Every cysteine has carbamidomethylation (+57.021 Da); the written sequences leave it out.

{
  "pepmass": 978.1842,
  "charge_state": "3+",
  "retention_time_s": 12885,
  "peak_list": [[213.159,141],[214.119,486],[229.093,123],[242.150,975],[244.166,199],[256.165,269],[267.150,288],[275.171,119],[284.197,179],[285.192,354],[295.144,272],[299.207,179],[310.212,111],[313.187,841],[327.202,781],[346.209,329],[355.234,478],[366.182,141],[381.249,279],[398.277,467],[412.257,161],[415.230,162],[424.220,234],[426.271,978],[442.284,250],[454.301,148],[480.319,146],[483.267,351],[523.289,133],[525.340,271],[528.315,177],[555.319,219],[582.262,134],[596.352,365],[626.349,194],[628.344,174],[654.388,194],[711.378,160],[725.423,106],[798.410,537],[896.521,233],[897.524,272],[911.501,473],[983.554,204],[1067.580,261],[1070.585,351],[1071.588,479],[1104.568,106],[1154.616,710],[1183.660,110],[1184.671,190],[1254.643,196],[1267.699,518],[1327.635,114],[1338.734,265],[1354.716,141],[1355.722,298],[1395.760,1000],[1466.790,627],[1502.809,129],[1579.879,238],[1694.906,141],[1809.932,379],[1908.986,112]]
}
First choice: VAAALVEAANNVDDLAGALSK(+27.99)LSDLHAQK [fairly confident, 85%]
Modified residues: formylation on K21; Theoretical neutral mass: 2931.5302 Da; Precursor error: +0.2 ppm; Cleavages seen: 23 of 28; Residues whose order the peaks leave open: V1-A3, A9-N11, Q28-K29
Peak annotations: 213.159 [int LV], 214.119 [int NV], 229.093 [int NN], 242.150 [b3], 256.165 [int AAL], 275.171 [y2], 284.197 [int ALV], 285.192 [a4], 313.187 [b4], 327.202 [int AAAL], 346.209 [y3], 355.234 [int AALV], 398.277 [a5], 426.271 [b5], 483.267 [y4], 525.340 [b6], 596.352 [y5], 654.388 [b7], 711.378 [y6], 725.423 [b8], 798.410 [y7], 911.501 [y8], 1067.580 [y9], 1104.568 [y21 2+], 1154.616 [y10], 1267.699 [y11], 1338.734 [y12], 1395.760 [y13], 1466.790 [y14], 1579.879 [y15], 1694.906 [y16], 1809.932 [y17], 1908.986 [y18]

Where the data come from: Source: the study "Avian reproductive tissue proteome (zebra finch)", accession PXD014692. The biological source of the sample is Taeniopygia guttata. The protease used was trypsin. For these measurements the instrument was Q Exactive and fragmentation was done by HCD.